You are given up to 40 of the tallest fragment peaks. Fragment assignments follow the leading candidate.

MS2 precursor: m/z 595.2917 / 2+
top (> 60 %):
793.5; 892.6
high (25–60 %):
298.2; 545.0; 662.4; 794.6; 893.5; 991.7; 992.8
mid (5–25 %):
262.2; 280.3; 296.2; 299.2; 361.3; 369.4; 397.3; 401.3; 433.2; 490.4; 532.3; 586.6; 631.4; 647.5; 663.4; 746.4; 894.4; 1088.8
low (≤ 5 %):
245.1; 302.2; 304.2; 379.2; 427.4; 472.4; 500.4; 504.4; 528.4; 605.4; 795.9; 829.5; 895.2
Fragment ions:
- 892.6: y(8)
- 793.5: y(7)
- 662.4: y(6)
- 893.5: y(8) isotope
- 991.7: y(9)
- 298.2: b(3)
- 545.0: y(10)^2
- 794.6: y(7) isotope
- 992.8: y(9) isotope
- 397.3: b(4)
- 262.2: y(2)
- 663.4: y(6) isotope
- 490.4: y(4)
- 361.3: y(3)
- 586.6: parent-H2O^2
- 369.4: a(4)
- 280.3: b(3)-H2O
- 1088.8: y(10)
- 500.4: a(5)
- 605.4: y(5)
- 528.4: b(5)
- 829.5: b(8)
- 379.2: b(4)-H2O
- 245.1: y(2)-NH3
- 472.4: y(4)-H2O
Sequence: TPVVMGDEVDK
Probability correct: 99%
Modified residues: none | Chemical formula: C50H84N12O19S | Bonds covered: 9 of 10 | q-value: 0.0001 | Precursor neutral mass: 1188.569 Da | Residues whose order the peaks leave open: D10-K11

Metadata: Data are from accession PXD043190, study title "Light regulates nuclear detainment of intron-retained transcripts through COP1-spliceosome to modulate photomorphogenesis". The sample under study is from Arabidopsis thaliana. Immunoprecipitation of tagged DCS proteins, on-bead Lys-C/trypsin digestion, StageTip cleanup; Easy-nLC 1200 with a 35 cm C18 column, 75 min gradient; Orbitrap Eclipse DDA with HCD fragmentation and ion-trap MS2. Sample conditions: genotype: DCS4 overexpression (Flag tag); treatment: immunoprecipitation bait DCS4 (Flag tag). Proteins were subjected to digestion with trypsin. Fragmentation: HCD. The fragment scans are low resolution (about ±0.5 m/z).